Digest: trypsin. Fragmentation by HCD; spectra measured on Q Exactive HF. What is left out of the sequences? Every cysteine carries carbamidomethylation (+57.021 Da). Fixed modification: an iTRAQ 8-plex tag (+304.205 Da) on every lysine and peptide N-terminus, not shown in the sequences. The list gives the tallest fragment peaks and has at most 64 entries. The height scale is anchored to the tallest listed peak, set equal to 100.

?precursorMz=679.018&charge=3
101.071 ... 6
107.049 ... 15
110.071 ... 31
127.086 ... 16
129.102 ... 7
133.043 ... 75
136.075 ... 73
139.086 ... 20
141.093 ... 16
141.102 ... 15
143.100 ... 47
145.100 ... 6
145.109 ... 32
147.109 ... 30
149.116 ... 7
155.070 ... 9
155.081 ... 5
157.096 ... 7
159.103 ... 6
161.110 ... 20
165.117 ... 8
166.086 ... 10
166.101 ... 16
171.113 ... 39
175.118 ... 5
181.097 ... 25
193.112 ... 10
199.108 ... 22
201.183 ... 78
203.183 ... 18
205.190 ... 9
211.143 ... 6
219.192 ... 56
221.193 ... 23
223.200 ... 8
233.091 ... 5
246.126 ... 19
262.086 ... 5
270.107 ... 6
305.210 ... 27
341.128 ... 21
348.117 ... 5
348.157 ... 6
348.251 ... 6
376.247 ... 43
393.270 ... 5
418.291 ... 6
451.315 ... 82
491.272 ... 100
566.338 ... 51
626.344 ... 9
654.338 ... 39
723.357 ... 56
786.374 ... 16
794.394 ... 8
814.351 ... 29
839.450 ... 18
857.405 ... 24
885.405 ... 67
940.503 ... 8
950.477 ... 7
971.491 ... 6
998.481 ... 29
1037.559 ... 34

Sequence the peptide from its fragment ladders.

The precursor at m/z 679.018, charge 3+, has a neutral mass of 2034.032 Da.

y ladder, starting at 19.018 for water plus a proton, read from the C-terminus:
y1 451.315: +432.297 = K(+304.21)
y2 566.338: +115.023 = D
y4 839.450: +273.112 = possibly C(+57.02) + L/I, or S + W
y5 940.503: +101.053 = T
y6 1037.559: +97.056 = P
What remains between the final y ion and the whole peptide (MH+)? 997.48 = an unassigned stretch

b ions in order from the N-terminus, measured from a proton (1.007):
b1 376.247: +375.240 = A with the terminal +304.21
b2 491.272: +115.025 = D
b3 654.338: +163.066 = Y
b4 814.351: +160.013 = C(+57.02)
b5 885.405: +71.054 = A
b6 998.481: +113.076 = L/I

Together the steps give ADYCALPT<273.112>DK, with each open stretch written as its mass. L = Leu or Ile.

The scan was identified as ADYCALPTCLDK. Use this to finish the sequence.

C[Carbamidomethyl]L weighs 273.115, for the gap of 273.112.
The whole peptide comes to 2034.038 Da, against 2034.032 measured.

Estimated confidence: firm
Assigned peaks: 133.04: imm. C(cam), 136.08: imm. Y, 305.21: intact tag, 348.25: a1, 376.25: b1, 451.32: y1, 491.27: b2, 566.34: y2, 626.34: a3, 654.34: b3, 786.37: a4, 814.35: b4, 839.45: y4, 857.41: a5, 885.41: b5, 940.50: y5, 998.48: b6, 1037.56: y6